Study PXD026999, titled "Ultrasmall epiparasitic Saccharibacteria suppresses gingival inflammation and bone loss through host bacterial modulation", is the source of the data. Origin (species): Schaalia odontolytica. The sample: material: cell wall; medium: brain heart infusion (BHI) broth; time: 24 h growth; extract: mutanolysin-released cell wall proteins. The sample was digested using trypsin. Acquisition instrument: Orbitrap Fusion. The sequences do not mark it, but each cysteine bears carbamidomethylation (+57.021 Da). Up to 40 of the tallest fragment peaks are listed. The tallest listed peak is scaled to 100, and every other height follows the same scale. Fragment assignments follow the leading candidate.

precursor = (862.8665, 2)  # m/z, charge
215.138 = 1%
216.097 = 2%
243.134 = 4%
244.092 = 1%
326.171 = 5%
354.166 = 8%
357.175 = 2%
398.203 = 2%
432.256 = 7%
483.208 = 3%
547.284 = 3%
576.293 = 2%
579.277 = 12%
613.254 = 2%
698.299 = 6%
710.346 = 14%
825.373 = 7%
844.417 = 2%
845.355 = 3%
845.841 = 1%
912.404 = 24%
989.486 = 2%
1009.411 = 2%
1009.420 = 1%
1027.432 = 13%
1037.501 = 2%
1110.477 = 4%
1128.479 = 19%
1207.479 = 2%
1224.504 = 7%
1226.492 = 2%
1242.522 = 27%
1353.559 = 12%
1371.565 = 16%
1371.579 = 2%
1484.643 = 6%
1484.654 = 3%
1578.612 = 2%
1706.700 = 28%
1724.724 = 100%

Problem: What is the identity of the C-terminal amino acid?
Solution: Residue: lysine (K).

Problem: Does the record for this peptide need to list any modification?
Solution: Yes, it bears cyclisation to pyroglutamate on the N-terminus.

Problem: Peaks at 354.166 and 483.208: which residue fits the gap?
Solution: The spacing comes out at 129.042. That corresponds to glutamate (E), residue mass 129.043.

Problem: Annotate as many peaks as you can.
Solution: 1724.724 p; 1242.522 y10; 912.404 y7; 1128.479 y9; 1371.565 y11; 710.346 y5; 1027.432 y8; 1353.559 y11-18; 354.166 b3; 1224.504 y10-18; 432.256 y3; 825.373 y6; 698.299 b6; 326.171 a3; 1110.477 y9-18; 243.134 internal EI; 483.208 b4; 1484.654 y12; 547.284 y4; 1578.612 b13; 613.254 y10-17^2+; 216.097 internal NT; 357.175 internal IEN; 244.092 internal EN; 1009.420 y8-18; 215.138 internal EI-28

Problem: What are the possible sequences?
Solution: (pyro)-QEIENTDSDYDREK (confidence 99%)

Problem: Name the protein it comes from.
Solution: Chaperonin GroEL (groL, A0A857A8R9), residues 349 to 362 (not unique: other genes encoding it, 2).

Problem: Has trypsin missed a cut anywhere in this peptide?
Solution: 1 left uncut: after R12.

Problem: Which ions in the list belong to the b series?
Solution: b3, b4, b6 and b13.

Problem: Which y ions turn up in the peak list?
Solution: y3, y4, y5, y6, y7, y8, y9, y10, y11 and y12.